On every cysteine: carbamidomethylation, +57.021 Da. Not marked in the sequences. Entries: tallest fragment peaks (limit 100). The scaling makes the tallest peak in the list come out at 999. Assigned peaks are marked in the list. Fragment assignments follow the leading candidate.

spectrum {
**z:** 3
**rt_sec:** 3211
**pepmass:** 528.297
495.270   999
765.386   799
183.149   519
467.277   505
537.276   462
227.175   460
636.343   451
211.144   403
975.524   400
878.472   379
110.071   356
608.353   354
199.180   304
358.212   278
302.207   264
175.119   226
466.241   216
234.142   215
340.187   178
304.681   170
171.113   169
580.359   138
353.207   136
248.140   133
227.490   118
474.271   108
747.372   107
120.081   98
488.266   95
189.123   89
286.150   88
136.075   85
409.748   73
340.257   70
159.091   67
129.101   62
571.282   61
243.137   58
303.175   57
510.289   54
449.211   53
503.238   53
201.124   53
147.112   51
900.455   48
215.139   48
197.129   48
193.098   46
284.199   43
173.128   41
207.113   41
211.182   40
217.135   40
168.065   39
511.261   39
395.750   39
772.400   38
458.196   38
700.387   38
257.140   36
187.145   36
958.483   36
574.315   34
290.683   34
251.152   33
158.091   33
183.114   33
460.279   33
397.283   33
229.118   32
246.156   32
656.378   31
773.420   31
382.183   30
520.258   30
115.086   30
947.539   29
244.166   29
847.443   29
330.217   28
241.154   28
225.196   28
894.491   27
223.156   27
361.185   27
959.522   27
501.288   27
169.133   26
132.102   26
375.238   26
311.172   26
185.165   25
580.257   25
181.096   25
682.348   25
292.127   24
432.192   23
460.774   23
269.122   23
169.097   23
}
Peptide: none found

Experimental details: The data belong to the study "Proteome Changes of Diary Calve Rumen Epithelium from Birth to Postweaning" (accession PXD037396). Source organism: Bos taurus. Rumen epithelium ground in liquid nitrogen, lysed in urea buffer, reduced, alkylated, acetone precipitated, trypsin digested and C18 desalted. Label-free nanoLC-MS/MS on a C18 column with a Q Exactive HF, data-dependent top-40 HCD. Experimental condition: strain: Holstein; material: rumen epithelium. Protease for the digest: trypsin. Fragmentation: HCD; instrument: Q Exactive HF.